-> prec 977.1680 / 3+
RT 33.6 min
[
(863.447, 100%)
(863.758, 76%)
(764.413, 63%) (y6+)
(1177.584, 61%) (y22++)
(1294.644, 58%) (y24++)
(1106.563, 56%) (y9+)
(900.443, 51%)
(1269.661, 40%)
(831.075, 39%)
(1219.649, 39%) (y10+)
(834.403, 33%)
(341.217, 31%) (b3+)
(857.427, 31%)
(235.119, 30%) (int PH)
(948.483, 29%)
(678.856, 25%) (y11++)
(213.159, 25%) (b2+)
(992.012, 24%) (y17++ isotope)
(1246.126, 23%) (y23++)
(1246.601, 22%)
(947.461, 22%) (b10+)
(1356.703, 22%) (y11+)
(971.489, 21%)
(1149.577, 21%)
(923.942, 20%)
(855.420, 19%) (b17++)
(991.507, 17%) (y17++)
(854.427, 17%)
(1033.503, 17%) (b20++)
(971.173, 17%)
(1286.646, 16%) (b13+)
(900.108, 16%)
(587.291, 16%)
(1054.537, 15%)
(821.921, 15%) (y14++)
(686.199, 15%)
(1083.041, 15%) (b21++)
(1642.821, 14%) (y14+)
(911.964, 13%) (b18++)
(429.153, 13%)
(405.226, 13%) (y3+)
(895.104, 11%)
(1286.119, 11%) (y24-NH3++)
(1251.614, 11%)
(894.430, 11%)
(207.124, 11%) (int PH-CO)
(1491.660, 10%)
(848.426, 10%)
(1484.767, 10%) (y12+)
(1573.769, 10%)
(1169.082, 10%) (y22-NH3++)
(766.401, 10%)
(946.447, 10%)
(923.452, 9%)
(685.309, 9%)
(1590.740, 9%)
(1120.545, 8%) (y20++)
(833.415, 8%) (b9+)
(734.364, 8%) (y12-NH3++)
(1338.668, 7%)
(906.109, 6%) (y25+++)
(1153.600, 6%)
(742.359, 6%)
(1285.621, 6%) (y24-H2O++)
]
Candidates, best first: {"VIQPHGGGSNPLEGTQHLQDVPYVMVR at M+1": "90%"}
PTMs: none
Chemical formula: C128H202N38O39S
Intensity explained: 49%
Protein: Desmoglein-2 (DSG2, Q14126)
Location: 991-1017
Observed mass: 2928.482 Da (M+1 peak)
Residues whose order the peaks leave open: V1-I2, G8-S9, P11-E13, G14-T15, Q19-D20, P22-V24, M25-R27

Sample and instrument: Sample: Homo sapiens. Experimental condition: run type: fraction series; strain: Hep3B; material: cells; health: hepatocellular carcinoma; method: Q Exactive, data-dependent LC-MS/MS; fraction: fraction 11. Fragment ions were generated by HCD.